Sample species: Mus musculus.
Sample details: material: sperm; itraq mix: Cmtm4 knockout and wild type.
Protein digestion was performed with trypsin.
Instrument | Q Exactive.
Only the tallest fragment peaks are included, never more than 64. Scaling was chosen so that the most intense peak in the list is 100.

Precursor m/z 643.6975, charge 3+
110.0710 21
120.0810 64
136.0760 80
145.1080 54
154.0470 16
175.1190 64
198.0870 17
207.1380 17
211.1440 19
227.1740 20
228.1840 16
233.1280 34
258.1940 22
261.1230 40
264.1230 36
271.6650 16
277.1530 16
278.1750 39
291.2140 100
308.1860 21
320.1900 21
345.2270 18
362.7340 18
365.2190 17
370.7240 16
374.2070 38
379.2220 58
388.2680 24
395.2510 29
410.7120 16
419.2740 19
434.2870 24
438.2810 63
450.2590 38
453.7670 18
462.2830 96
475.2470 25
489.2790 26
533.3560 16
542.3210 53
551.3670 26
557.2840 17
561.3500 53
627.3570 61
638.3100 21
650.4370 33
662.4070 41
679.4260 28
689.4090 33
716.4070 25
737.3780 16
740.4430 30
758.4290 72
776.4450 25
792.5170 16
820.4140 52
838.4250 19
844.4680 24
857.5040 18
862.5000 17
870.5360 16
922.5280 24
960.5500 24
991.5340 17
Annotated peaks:
291.21,y1
438.28,y2
551.37,y3
679.43,y4
792.52,y5
345.23,b2
627.36,b5
740.44,b6
533.36,y3-H2O
662.41,y4-NH3
120.08,immonium F
136.08,immonium Y
145.11,whole tag
Putative peptide: (+144.10)-VTPGQLM(+15.99)SYIQLFK(+144.10) (confidence 0.99)
Modified residues: an iTRAQ 4-plex tag on the N-terminus, oxidation on M7 and an iTRAQ 4-plex tag on K14
Molecular formula: C84[13C]6H145N19[15N]2O23S
Theoretical neutral mass: 1928.0685 Da
Precursor mass error: +1.1 ppm
Explained intensity: 29%
Backbone bonds with an ion: 8 of 13
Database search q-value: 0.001
Protein match: Sec1 family domain-containing protein 2 (Scfd2, Q8BTY8)
Protein positions: 381-394
Protein's organism: Mus musculus
Neutral mass: 1928.071 Da